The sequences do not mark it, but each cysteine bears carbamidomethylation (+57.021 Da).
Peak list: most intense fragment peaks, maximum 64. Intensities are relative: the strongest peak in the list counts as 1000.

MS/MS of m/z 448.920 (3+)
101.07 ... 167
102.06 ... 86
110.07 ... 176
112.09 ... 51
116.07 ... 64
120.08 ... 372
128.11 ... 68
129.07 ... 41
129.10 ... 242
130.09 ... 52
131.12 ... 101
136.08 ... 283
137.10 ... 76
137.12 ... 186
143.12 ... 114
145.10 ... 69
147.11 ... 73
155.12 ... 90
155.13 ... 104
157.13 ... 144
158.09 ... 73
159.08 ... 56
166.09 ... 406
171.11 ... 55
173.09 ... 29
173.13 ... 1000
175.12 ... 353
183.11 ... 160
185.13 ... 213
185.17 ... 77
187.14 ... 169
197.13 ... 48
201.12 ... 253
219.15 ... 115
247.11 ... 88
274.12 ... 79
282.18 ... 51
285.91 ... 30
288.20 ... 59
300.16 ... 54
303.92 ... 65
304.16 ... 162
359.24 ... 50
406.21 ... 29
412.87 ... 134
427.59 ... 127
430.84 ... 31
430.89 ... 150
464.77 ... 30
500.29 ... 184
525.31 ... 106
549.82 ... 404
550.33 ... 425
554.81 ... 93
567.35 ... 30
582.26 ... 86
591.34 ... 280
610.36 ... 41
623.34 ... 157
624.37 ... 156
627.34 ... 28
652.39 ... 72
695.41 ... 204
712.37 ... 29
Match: VM[Oxidation]VANRGEIAIR (confident, 99%)
Molecular formula: C56H101N19O17S
Calculated monoisotopic mass: 1343.7344 Da
Share of listed intensity explained: 29%
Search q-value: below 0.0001
Protein: Pyruvate carboxylase, mitochondrial (PC, P11498)
Precursor neutral mass: 1343.738 Da
Assignments: 102.06 E immonium, 112.09 R-NH3 immonium, 158.09 y1-NH3, 175.12 y1, 183.11 b2-CH4SO, 247.11 b2, 282.18 b3-CH4SO, 288.20 y2, 359.24 y3, 427.59 prec-CH4SO+++, 464.77 y8++, 500.29 y9++, 549.82 y10++, 550.33 y10++ 13C, 591.34 y11-CH4SO++, 623.34 y11++

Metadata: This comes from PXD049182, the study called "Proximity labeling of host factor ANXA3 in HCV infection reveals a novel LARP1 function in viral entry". The sample: organism: Homo sapiens; hepatitis C virus; strain: Huh7.5; material: cell lysate streptavidin pull-down; extract: biotinylated proteins, streptavidin enrichment, in-gel trypsin digest. Proteolytic enzyme: trypsin. Recorded with HCD fragmentation (instrument: Q Exactive).